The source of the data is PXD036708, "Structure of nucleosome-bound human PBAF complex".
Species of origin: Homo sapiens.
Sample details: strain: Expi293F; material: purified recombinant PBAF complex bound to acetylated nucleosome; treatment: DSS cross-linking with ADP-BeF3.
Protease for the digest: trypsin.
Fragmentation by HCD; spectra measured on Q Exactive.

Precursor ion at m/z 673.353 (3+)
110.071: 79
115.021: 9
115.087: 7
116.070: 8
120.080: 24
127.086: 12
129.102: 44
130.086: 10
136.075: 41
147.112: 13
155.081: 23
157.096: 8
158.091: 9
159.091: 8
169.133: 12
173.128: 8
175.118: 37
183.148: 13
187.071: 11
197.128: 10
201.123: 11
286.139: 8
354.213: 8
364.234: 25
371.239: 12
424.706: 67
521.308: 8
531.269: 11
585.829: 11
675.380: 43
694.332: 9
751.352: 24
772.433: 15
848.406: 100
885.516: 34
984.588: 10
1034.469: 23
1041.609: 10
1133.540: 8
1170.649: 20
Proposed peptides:
1) LLHPVDPIVGEPGYC(+57.02)PVR - almost certain, 99%
PTMs: carbamidomethylation on C15; Chemical formula: C92H144N24O25S; Explained intensity: 87%; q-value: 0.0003; Protein match: Bromodomain-containing protein 7 (BRD7, Q9NPI1); Residues: 353-370; Measured neutral mass: 2017.037 Da; Cleavage: one end was not made by the enzyme
Ion assignments:
110.071: 79 (immonium H)
115.021: 9 (unassigned)
115.087: 7 (unassigned)
116.070: 8 (unassigned)
120.080: 24 (unassigned)
127.086: 12 (int(PG-CO))
129.102: 44 (int(VG-CO))
130.086: 10 (unassigned)
136.075: 41 (immonium Y)
147.112: 13 (unassigned)
155.081: 23 (int(PG))
157.096: 8 (int(VG))
158.091: 9 (y_1-NH3)
159.091: 8 (unassigned)
169.133: 12 (int(PV-CO))
173.128: 8 (unassigned)
175.118: 37 (y_1)
183.148: 13 (unassigned)
187.071: 11 (int(GE))
197.128: 10 (int(PV))
201.123: 11 (unassigned)
286.139: 8 (int(VGE))
354.213: 8 (y_3-NH3)
364.234: 25 (b_3)
371.239: 12 (y_3)
424.706: 67 (y_7 2+)
521.308: 8 (b_10 2+)
531.269: 11 (y_4)
585.829: 11 (b_11 2+)
675.380: 43 (b_6)
694.332: 9 (y_5)
751.352: 24 (y_6)
772.433: 15 (b_7)
848.406: 100 (y_7)
885.516: 34 (b_8)
984.588: 10 (b_9)
1034.469: 23 (y_9)
1041.609: 10 (b_10)
1133.540: 8 (y_10)
1170.649: 20 (b_11)